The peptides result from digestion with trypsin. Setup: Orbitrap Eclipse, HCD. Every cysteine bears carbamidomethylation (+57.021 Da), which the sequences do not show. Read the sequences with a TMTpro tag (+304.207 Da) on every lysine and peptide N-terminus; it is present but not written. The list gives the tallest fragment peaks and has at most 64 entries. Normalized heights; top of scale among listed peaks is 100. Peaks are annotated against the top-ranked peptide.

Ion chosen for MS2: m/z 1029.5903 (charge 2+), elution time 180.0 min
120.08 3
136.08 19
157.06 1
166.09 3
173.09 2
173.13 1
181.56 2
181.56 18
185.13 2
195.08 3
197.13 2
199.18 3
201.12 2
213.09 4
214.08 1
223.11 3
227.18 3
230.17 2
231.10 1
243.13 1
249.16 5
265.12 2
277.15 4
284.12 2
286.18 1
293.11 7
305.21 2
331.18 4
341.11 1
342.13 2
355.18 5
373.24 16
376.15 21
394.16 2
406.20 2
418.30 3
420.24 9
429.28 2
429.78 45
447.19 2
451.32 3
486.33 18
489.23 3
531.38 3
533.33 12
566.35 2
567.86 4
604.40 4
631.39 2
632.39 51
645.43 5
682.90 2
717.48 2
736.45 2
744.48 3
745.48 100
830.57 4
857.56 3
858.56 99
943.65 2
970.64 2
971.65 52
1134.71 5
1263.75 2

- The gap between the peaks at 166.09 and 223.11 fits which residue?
  Between the peaks lies a gap of 57.02, matching glycine (G), for which the residue mass is 57.02.

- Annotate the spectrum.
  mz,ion
120.08,imm. F
136.08,imm. Y
166.09,y1+
173.09,TA internal
173.13,LS-CO internal
185.13,AL internal
199.18,IL-CO internal
201.12,LS internal
213.09,ET-H2O internal
223.11,y2+
227.18,IL internal
231.10,ET internal
249.16,LY-CO internal
265.12,YE-CO internal
277.15,LY internal
286.18,TAL internal
293.11,YE internal
305.21,tag ion
376.15,YET-H2O internal
394.16,YET internal
406.20,LYE internal
420.24,b1+
533.33,b2+
604.40,a3+
632.39,b3+
717.48,a4+
745.48,b4+
830.57,a5+
858.56,b5+
943.65,a6+
971.65,b6+
1134.71,b7+
1263.75,b8+

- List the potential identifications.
  DLVILLYETALLSSGF
Confidence in the match: 99%
Competing matches: none close

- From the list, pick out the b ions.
  b1, b2, b3, b4, b5, b6, b7 and b8.

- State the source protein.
  Heat shock protein HSP 90-alpha (HSP90AA1, P07900), residues 661 to 676.

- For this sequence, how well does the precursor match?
  The calculated m/z is 1029.5883, so the error is +1.9 ppm.

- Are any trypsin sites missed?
  It has none.